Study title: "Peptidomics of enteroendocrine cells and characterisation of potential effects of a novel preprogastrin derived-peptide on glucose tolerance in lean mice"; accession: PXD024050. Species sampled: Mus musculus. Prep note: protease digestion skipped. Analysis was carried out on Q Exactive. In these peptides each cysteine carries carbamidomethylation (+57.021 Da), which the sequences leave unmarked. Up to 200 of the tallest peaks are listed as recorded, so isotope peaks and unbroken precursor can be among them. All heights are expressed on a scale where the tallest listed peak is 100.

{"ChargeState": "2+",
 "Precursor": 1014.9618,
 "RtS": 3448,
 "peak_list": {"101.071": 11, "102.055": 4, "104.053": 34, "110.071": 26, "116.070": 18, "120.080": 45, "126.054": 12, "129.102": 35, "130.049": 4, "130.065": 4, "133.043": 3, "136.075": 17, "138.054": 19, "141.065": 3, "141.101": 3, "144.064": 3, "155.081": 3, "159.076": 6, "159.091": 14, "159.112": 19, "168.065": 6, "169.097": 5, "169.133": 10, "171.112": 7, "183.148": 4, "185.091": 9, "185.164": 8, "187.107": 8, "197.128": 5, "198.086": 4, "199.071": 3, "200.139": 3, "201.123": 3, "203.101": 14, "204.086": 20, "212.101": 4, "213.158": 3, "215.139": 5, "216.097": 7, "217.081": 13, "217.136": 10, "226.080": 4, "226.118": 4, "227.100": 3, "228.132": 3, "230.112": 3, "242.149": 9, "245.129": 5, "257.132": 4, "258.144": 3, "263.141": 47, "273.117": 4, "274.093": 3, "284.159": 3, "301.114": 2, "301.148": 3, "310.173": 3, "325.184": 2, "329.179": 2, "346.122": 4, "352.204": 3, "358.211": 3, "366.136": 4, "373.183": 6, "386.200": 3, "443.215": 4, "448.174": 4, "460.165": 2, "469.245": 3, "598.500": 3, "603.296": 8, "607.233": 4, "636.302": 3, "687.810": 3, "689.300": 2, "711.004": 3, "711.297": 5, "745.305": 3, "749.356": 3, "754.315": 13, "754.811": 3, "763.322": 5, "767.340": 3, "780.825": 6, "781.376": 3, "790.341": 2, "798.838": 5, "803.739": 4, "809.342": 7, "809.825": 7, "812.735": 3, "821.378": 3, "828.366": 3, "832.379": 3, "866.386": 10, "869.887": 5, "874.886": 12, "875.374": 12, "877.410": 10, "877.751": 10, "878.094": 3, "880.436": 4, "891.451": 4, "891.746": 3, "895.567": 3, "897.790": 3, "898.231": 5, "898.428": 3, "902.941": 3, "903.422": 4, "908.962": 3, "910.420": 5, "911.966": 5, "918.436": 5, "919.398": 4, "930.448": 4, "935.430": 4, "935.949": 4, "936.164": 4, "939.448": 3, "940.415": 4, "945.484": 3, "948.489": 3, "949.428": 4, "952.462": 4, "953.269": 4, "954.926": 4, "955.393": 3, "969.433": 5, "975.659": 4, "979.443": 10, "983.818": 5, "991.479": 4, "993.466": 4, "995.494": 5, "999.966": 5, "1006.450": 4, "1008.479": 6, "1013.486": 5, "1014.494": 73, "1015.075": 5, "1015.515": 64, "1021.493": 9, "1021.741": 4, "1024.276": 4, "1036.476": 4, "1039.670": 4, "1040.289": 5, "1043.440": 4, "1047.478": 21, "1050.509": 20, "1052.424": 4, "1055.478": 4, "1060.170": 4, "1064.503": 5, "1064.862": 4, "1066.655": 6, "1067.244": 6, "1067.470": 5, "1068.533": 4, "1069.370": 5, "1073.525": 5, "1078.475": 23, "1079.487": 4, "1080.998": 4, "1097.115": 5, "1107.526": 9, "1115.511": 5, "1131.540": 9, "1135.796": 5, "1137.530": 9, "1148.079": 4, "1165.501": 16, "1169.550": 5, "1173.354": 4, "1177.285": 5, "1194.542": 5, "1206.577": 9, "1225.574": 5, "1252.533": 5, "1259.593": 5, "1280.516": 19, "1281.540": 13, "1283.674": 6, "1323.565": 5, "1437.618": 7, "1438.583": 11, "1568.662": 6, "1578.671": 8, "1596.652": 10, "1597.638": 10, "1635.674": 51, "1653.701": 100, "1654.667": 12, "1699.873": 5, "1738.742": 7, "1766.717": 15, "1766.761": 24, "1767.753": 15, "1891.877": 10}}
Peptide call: TDENFESRVSDTGSAGLML 99%
Modified residues: none
Theoretical neutral mass: 2027.9106 Da
Precursor error: -0.8 ppm
Intensity explained: 38%
Bond coverage: 14 of 18
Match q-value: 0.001
Neutral mass: 2027.909 Da
Order not fixed by the main ion series: T1-D2, E6-R8, T12-G13
Matched peaks: b16 1653.70; b16-18 1635.67; y2 263.14; F immonium 120.08; M immonium 104.05; b17 1766.76; b9 1078.48; y11 1050.51; b11 1280.52; int VS-28 159.11; b10 1165.50; b17 isotope 1767.75; b2 217.08; b14-18(2+) 754.32; b17-17(2+) 875.37; b17-18(2+) 874.89; b13 1438.58; b15 1596.65; int AGL 242.15; b15-18 1578.67; int VS 187.11; int GL 171.11; int GSA 216.10; int ESR 373.18; int TG 159.08; b15(2+) 798.84; a11 1252.53; b13-17(2+) 711.30; b14(2+) 763.32; y2-18 245.13; int VS-18 169.10; b9 isotope 1079.49; b18(2+) 949.43; b3 346.12; int GSA-18 198.09; b5 607.23; b18-18(2+) 940.42; prec-17(2+) 1006.45; E immonium 102.06; int GSAG 273.12; b14-18(2+) isotope 754.81; b2-18 199.07; y3-18 358.21; int TG-18 141.07; b4 460.17; int SAGL 329.18